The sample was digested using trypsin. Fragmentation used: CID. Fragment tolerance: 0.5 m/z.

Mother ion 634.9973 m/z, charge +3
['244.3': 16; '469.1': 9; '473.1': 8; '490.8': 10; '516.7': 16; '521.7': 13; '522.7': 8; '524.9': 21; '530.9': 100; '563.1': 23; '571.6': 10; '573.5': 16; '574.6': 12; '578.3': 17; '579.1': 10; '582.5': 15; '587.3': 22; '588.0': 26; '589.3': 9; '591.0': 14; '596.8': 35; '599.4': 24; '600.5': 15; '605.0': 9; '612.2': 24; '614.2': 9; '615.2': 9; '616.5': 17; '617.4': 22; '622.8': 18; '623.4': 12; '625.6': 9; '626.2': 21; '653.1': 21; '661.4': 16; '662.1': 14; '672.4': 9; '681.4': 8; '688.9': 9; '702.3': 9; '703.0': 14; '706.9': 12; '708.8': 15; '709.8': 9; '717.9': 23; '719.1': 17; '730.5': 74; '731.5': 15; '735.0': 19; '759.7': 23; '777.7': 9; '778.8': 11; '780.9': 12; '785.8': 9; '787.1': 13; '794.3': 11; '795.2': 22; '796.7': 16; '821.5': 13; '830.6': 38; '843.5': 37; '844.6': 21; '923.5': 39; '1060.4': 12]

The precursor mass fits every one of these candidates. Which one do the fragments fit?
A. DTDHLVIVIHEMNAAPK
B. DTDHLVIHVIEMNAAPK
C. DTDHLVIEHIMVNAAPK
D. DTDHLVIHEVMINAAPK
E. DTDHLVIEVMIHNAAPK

Chosen: C (DTDHLVIEHIMVNAAPK).

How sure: 99%
Assigned peaks:
- y2, 244.3
- b4, 469.1
- y9++, 490.8
- b9++, 530.9
- b5 or y6-NH3, 582.5
- b10++, 587.3
- y16+++, 596.8
- y6, 599.4
- y11++, 612.2
- y12++, 661.4
- b6, 681.4
- b12++, 702.3
- y13++, 717.9
- y7, 730.5
- y7 iso1, 731.5
- b13++, 759.7
- b14++, 795.2
- b15++, 830.6
- y8, 843.5
- y8 iso1, 844.6
- b8, 923.5
- b9, 1060.4